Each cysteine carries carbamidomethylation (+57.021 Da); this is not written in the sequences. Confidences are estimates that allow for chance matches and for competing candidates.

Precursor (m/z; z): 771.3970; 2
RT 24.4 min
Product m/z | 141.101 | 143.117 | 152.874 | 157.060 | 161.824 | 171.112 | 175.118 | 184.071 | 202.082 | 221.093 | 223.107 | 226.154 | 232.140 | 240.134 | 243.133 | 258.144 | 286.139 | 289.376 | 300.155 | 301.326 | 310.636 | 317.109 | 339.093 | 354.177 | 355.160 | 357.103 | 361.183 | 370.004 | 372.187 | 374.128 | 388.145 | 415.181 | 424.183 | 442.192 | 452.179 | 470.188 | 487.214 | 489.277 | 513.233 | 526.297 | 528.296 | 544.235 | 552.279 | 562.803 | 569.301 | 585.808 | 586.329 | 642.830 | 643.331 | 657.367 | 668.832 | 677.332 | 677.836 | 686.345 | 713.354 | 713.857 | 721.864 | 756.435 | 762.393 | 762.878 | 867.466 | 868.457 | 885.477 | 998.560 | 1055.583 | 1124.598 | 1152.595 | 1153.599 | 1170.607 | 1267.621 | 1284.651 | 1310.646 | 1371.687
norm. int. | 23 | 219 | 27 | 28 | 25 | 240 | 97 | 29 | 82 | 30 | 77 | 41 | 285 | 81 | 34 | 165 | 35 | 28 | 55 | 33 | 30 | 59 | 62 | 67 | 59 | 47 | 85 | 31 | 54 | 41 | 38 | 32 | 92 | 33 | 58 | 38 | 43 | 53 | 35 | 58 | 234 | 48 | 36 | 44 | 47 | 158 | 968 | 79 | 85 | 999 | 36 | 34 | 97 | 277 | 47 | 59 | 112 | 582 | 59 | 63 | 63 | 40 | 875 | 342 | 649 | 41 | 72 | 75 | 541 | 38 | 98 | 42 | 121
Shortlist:
  VASNN(deam)GIEVAPKEGR	0.99
Calculated monoisotopic mass: 1540.7845 Da
Error: -3.3 ppm
Share of listed intensity explained: 91%
Backbone bonds with an ion: 14 of 14
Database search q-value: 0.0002
From protein: Cytochrome c, class I (Fjoh_1634, A5FJF1)
Residues: 196-210
Taxon: Flavobacterium johnsoniae
Observed mass: 1540.779 Da
Order not fixed by the main ion series: none
Ion assignments: {"a2": 143.117, "b2": 171.112, "y1": 175.118, "int SN-H2O": 184.071, "int SN": 202.082, "int PK": 226.154, "y2": 232.140, "b3-H2O": 240.134, "int IE": 243.133, "b3": 258.144, "int N(deam)GI": 286.139, "int GIE": 300.155, "int SNN(deam)": 317.109, "b4-H2O": 354.177, "b4-NH3": 355.160, "y3": 361.183, "b4": 372.187, "int SNN(deam)G": 374.128, "int ASNN(deam)": 388.145, "int N(deam)GIE": 415.181, "b5-NH3": 470.188, "b5": 487.214, "y4": 489.277, "y10++": 528.296, "b6": 544.235, "y5-NH3": 569.301, "y11++": 585.808, "y5": 586.329, "y12++": 642.830, "y12++ M+1": 643.331, "y6": 657.367, "y13-NH3++": 677.836, "y13++": 686.345, "y14-NH3++": 713.354, "y14-NH3++ M+1": 713.857, "y14++": 721.864, "y7": 756.435, "precursor-H2O++": 762.393, "precursor-NH3++": 762.878, "y8-H2O": 867.466, "y8-NH3": 868.457, "y8": 885.477, "y9": 998.560, "y10": 1055.583, "y11-H2O": 1152.595, "y11-H2O M+1": 1153.599, "y11": 1170.607, "y12-NH3": 1267.621, "y12": 1284.651, "b13": 1310.646, "y13": 1371.687}

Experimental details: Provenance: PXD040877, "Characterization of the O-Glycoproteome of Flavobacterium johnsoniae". This one is from Flavobacterium johnsoniae UW101. Protease used: trypsin. Run on Orbitrap Fusion Lumos.